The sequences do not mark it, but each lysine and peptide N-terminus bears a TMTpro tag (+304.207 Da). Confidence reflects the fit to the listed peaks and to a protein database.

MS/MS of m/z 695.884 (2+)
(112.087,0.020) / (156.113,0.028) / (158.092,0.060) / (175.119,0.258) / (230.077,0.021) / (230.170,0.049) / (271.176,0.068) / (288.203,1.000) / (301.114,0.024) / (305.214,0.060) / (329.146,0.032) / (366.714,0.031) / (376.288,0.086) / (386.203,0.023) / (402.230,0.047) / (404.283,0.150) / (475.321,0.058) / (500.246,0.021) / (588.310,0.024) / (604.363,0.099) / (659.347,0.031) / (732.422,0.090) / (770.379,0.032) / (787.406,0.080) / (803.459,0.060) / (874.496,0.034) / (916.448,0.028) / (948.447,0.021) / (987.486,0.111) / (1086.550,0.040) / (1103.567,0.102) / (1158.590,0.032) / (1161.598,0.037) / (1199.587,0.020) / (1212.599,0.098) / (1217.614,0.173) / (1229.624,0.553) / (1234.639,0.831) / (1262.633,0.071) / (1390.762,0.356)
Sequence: VAEQAANDLR
How sure: secure
Modifications: only the fixed ones | Monoisotopic mass: 1389.7537 Da | Protein match: Myosin-14 (MYH14, Q7Z406) | Species: Homo sapiens | Measured neutral mass: 1389.753 Da
Annotation:
y1 +R	175.12
y2 +L	288.20
y5 +AND	588.31
y6 +A	659.35
y7 +Q	787.41
y8 +E	916.45
y9 +A	987.49
b1 +V	404.28
b2 +A	475.32
b3 +E	604.36
b4 +Q	732.42
b5 +A	803.46
b6 +A	874.50
b8 +ND	1103.57
y1-NH3	158.09
y2-NH3	271.18
y3-NH3	386.20
y4-NH3	500.25
y7-NH3	770.38
a1	376.29
precursor	1390.76
int(ND)	230.08
int(AND)	301.11
int(AEQ)	329.15
immonium R-NH3	112.09
whole tag	305.21

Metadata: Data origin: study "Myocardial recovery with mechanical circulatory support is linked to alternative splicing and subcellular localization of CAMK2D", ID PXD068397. Sample: Homo sapiens. Enzymatic digestion was performed using trypsin. Spectra were acquired on Q Exactive HF-X. Note that fragments of known charge are reported as if singly charged.